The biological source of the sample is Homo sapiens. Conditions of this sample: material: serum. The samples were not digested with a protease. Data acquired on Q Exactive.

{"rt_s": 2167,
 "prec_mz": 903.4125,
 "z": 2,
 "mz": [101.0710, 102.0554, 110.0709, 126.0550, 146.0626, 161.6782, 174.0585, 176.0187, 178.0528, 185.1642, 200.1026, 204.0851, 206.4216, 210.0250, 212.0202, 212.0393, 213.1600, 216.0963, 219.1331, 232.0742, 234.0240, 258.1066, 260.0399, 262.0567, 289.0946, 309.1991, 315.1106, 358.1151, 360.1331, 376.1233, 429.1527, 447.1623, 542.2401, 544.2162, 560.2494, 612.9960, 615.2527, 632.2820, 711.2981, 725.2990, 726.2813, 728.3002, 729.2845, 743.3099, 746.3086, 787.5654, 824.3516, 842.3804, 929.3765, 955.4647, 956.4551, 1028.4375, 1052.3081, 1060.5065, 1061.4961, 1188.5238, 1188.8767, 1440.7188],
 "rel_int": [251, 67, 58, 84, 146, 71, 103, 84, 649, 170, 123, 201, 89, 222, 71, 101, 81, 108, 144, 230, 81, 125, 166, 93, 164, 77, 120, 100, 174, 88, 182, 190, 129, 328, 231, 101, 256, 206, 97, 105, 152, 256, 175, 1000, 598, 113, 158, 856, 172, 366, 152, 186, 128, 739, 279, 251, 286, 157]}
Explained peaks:
ion	m/z
y2 +LS	219.13
y10	1060.51
b2 +AC(+57.02)	232.07
b3 +Q	360.13
b4 +S	447.16
b5 +L	560.25
b7 +GE	746.31
b4-H2O	429.15
b5-H2O	542.24
b7-H2O	728.30
b7-NH3	729.28
internal PGC(+57.02)	315.11
internal PGC(+57.02)TQ	544.22
internal PGC(+57.02)TQA	615.25
Imm-Q	101.07
Imm-E	102.06
Hits:
* AC(+57.02)QSLGEPGC(+57.02)TQAQVLS - fairly high
PTMs: carbamidomethylation on C2 and carbamidomethylation on C10 | Molecular formula: C72H120N22O28S2 | Calculated monoisotopic mass: 1804.8084 Da | Error: +1.1 ppm | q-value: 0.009 | Source protein: Talin-1 (TLN1, Q9Y490) | Taxon: Homo sapiens | Residues the ladder does not order: A1-C2, G6-E7, P8-V15, L16-S17